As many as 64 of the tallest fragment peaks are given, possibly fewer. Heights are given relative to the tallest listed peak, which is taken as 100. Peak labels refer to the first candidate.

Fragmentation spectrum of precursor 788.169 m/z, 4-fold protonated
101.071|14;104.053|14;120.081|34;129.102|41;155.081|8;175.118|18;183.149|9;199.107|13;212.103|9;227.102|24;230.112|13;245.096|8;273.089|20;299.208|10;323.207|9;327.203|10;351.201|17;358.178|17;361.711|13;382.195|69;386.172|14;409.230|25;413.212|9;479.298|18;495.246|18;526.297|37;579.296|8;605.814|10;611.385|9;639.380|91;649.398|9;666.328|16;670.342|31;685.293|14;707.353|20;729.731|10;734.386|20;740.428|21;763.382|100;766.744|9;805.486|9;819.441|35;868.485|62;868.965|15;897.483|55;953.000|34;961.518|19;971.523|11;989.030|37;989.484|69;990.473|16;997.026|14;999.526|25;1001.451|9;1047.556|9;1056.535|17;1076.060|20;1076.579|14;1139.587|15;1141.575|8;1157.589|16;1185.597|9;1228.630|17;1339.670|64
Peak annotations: none
Suggested sequence: unidentified

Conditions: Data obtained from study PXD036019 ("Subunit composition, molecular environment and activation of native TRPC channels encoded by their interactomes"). The study covers Mus musculus and Rattus norvegicus. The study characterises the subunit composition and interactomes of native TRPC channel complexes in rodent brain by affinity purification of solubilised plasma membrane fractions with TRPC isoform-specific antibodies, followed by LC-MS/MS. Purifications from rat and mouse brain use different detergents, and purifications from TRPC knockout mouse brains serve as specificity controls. Digestion: trypsin.